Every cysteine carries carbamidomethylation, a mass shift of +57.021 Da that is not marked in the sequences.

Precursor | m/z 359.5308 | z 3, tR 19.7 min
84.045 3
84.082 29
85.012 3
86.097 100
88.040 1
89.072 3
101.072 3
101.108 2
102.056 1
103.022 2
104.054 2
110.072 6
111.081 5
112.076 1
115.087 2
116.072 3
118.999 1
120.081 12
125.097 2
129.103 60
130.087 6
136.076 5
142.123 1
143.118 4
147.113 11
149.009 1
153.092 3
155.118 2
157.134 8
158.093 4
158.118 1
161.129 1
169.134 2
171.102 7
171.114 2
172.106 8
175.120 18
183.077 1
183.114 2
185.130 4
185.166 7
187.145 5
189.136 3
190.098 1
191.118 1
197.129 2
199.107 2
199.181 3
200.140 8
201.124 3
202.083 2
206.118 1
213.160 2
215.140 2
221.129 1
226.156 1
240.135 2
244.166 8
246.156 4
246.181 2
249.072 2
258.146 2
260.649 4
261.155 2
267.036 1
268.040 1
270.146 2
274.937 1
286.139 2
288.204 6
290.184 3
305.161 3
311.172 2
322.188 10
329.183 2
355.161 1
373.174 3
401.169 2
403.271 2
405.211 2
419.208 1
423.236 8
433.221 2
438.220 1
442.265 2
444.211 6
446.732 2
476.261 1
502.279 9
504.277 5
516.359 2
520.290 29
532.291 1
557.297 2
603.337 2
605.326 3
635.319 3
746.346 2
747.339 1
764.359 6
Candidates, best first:
- LAKEDPTFR (0.99)
Modified residues: none | Chemical formula: C48H77N13O15 | Precursor mass error: +4.0 ppm | Matched intensity: 56% | Bond coverage: 7 of 8 | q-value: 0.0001 | Protein match: Elongation factor G (fusA, Q1Q141) | Position in protein: 427-435 | Taxon: Kuenenia stuttgartiensis
Peak annotations:
84.045 → E-H2O immonium
84.082 → K-NH3 immonium
86.097 → L/I immonium
88.040 → D immonium
101.108 → K immonium
102.056 → E immonium
120.081 → F immonium
157.134 → a_2
158.093 → y_1-NH3
171.114 → PT-CO internal
175.120 → y_1
185.130 → b_2
199.107 → PT internal
200.140 → AK internal
240.135 → KE-H2O internal
258.146 → KE internal
260.649 → y_4++
270.146 → b_5-H2O++
305.161 → y_2-NH3
311.172 → AKE-H2O internal
322.188 → y_2
329.183 → AKE internal
355.161 → KED-H2O internal
373.174 → KED internal
423.236 → y_3
438.220 → y_7-NH3++
442.265 → b_4
444.211 → AKED internal
446.732 → y_7++
502.279 → y_4-H2O
520.290 → y_4
557.297 → b_5
635.319 → y_5
746.346 → y_6-H2O
747.339 → y_6-NH3
764.359 → y_6

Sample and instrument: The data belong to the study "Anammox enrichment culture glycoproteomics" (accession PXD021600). The study covers Candidatus Kuenenia stuttgartensis and Candidatus Brocadia sapporoensis. Sample details: material: enrichment culture biomass. The proteins were cleaved with trypsin. Note that the data were acquired on Q Exactive with HCD fragmentation.